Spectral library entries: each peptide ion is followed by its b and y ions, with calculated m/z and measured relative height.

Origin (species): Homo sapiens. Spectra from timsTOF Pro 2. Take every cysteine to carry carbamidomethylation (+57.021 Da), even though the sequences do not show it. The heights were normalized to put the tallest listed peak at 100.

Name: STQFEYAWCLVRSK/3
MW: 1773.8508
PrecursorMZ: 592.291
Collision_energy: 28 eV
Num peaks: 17
317.146 37 b3
464.214 30 b4
474.758 100 y7++
489.314 25 y4
510.276 57 y8++
591.808 43 y9++
602.398 17 y5
656.329 34 y10++
729.864 100 y11++
762.429 29 y6
793.893 55 y12++
844.417 39 y13++
948.508 32 y7
1019.545 13 y8
1173.467 23 b9
1182.609 30 y9
1458.720 14 y11

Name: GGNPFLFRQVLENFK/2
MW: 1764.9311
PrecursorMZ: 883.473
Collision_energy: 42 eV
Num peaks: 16
326.146 60 b4
408.224 100 y3
473.214 56 b5
537.267 46 y4
586.298 56 b6
650.351 64 y5
733.367 29 b7
877.478 18 y7
889.468 68 b8
1033.579 29 y8
1116.595 32 b10
1180.647 10 y9
1229.679 40 b11
1293.731 23 y10
1358.722 46 b12
1472.765 53 b13

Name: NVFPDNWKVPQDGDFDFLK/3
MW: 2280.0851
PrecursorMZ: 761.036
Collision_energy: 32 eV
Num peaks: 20
260.197 37 y2
361.187 35 b3
407.265 16 y3
591.277 100 y10++
640.812 51 y11++
669.361 13 y5
704.859 29 y12++
784.388 15 y6
797.899 25 y13++
841.409 18 y7
854.920 11 y14++
873.389 7 b7
912.434 27 y15++
956.436 13 y8
960.960 33 y16++
1001.484 22 b8
1034.494 44 y17++
1084.495 27 y9
1100.552 10 b9
1181.547 23 y10

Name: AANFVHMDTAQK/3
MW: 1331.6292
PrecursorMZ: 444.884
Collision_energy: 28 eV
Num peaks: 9
415.695 100 y7++
447.256 7 y4
465.229 96 y8++
562.283 78 y5
595.785 19 y10++
693.324 25 y6
830.383 50 y7
929.451 48 y8
987.435 52 b9

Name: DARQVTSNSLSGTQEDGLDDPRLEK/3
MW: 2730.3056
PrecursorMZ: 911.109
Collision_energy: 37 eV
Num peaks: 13
321.700 73 y5++
379.214 23 y6++
570.299 49 b5
642.393 41 y5
671.347 24 b6
707.844 90 y12++
757.420 31 y6
872.422 15 b8
886.937 78 y16++
959.454 24 b9
987.954 100 b19++
1042.553 18 y9
1045.467 56 b20++

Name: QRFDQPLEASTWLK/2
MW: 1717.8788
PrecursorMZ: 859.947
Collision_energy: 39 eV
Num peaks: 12
446.276 52 y3
547.262 99 b4
547.324 95 y4
675.321 54 b5
705.393 78 y6
885.458 85 b7
947.520 80 y8
1014.500 60 b8
1044.572 99 y9
1172.569 100 b10
1172.631 93 y10
1459.696 46 b12

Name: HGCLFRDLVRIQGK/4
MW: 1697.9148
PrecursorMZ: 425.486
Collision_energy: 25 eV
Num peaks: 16
332.193 42 y3
355.118 40 b3
386.190 69 b6++
443.703 45 b7++
445.277 45 y4
464.782 50 y8++
468.202 37 b4
500.245 97 b8++
549.779 100 b9++
615.271 40 b5
616.367 48 y10++
672.909 85 y11++
684.372 67 b11++
700.446 29 y6
813.531 69 y7
886.399 6 b7

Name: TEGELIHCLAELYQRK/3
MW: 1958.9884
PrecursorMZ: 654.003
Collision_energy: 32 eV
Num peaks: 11
231.098 100 b2
417.162 80 b4
431.272 74 y3
659.340 60 y10++
772.424 73 y12++
865.456 39 y14++
907.500 51 y7
929.978 47 y15++
940.419 28 b8
1020.584 37 y8
1180.614 39 y9

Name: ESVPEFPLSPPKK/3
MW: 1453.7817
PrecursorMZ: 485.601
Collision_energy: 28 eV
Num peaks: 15
372.261 64 y3
383.745 77 y7++
457.279 72 y8++
469.313 61 y4
521.800 56 y9++
542.246 30 b5
556.345 42 y5
570.327 60 y10++
619.861 43 y11++
654.845 56 b12++
669.429 54 y6
689.314 42 b6
766.482 100 y7
913.551 83 y8
1042.593 45 y9

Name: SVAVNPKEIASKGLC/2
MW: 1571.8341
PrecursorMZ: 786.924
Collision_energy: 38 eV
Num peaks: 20
258.145 78 b3
349.154 52 y3
357.213 81 b4
471.256 100 b5
477.249 67 y4
564.281 71 y5
568.309 57 b6
635.318 90 y6
748.402 91 y7
825.446 31 b8
877.445 90 y8
938.531 65 b9
1005.540 63 y9
1009.568 41 b10
1096.600 43 b11
1102.593 80 y10
1216.635 70 y11
1224.695 59 b12
1281.716 63 b13
1386.741 77 y13

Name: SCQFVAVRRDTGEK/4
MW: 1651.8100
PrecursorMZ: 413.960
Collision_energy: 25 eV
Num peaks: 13
248.070 29 b2
333.177 54 y3
353.180 42 y6++
434.225 25 y4
516.283 38 y9++
523.197 18 b4
549.251 17 y5
565.817 58 y10++
610.304 41 b10++
622.265 30 b5
639.352 100 y11++
703.381 47 y12++
705.353 42 y6

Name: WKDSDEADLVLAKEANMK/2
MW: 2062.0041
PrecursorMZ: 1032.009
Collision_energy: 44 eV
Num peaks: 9
463.233 100 y4
720.371 28 y6
791.408 81 y7
832.347 46 b7
947.374 74 b8
1116.645 90 y10
1231.672 44 y11
1272.611 69 b11
1431.751 61 y13

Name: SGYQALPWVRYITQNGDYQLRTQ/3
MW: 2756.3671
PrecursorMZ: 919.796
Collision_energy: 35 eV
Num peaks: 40
248.124 16 y2
308.124 24 b3
404.225 31 y3
436.183 44 b4
490.743 30 y8++
507.220 66 b5
517.309 30 y4
547.765 39 y9++
579.806 21 b10++
611.794 27 y10++
620.304 100 b6
645.368 17 y5
661.338 11 b11++
662.318 28 y11++
717.357 12 b7
717.880 29 b12++
718.860 28 y12++
768.404 34 b13++
808.431 35 y6
832.433 29 b14++
878.442 24 y14++
889.455 31 b15++
903.436 14 b8
917.965 19 b16++
923.458 22 y7
927.977 27 y15++
980.480 31 y8
1002.504 13 b9
1057.010 18 b18++
1069.542 38 y17++
1094.522 21 y9
1126.085 16 y18++
1161.603 22 y19++
1177.582 22 b20++
1222.581 13 y10
1225.632 30 y20++
1255.632 19 b21++
1323.629 18 y11
1434.753 22 b12
1663.859 32 b14

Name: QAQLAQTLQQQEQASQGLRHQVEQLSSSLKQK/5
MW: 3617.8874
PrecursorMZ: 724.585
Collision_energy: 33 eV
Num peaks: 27
328.162 95 b3
403.266 99 y3
441.246 46 b4
512.283 80 b5
516.350 46 y4
574.320 18 y10++
603.382 75 y5
640.341 64 b6
690.414 79 y6
741.389 58 b7
756.412 93 y13++
777.446 97 y7
834.463 89 y14++
854.473 100 b8
890.531 80 y8
919.516 71 y16++
982.532 91 b9
983.545 32 y17++
1018.589 76 y9
1027.061 70 y18++
1062.580 93 y19++
1126.609 63 y20++
1147.632 30 y10
1191.130 75 y21++
1238.649 67 b11
1367.691 48 b12
1374.759 37 y12